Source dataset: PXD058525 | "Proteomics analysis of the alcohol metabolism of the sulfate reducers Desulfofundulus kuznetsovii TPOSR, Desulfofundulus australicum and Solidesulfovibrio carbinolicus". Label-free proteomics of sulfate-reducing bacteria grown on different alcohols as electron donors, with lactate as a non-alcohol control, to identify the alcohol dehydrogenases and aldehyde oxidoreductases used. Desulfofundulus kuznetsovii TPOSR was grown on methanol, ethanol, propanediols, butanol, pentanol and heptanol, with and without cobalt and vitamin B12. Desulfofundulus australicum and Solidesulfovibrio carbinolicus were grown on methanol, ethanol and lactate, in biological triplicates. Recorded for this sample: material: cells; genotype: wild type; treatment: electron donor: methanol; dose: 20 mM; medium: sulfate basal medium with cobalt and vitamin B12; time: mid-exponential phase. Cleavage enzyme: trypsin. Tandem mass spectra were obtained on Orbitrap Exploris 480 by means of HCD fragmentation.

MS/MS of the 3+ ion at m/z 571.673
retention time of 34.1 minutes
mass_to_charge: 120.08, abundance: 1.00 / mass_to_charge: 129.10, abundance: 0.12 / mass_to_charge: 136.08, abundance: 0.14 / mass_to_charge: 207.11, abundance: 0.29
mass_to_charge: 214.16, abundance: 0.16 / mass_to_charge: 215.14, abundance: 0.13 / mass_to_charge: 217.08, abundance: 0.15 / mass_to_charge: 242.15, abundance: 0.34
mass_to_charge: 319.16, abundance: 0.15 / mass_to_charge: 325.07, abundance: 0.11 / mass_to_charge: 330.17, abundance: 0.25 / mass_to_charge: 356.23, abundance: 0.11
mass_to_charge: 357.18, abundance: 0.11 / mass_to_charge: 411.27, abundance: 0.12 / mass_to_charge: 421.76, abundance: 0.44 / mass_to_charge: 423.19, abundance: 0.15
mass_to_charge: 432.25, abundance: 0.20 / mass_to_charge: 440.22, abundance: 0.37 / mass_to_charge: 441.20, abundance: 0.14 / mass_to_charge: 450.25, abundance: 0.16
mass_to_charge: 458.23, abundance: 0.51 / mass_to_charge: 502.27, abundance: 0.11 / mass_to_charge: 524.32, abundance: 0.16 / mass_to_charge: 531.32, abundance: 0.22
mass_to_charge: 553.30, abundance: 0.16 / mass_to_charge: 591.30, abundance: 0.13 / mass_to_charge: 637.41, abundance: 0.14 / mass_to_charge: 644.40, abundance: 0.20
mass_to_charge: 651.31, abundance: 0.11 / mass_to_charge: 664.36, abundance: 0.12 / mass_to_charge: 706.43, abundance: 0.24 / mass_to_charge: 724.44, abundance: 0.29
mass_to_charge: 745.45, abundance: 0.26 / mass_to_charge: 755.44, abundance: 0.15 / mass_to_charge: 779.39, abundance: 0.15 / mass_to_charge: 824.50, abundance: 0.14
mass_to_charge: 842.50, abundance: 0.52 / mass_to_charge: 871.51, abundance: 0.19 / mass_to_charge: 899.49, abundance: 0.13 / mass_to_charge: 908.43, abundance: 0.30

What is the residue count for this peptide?
Its length is 16 residues.

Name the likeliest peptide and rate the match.
KLNPALSFPTIVIGDK
Certainty: very high

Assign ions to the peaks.
120.08 is imm. F, 129.10 is y1-H2O, 215.14 is int. TI, 319.16 is y3, 356.23 is b3, 411.27 is int. PTIV, 421.76 is y8++, 432.25 is y4, 524.32 is b5, 531.32 is y5, 637.41 is b6, 644.40 is y6, 706.43 is b7-H2O, 724.44 is b7, 745.45 is y7, 824.50 is y8-H2O, 842.50 is y8, 871.51 is b8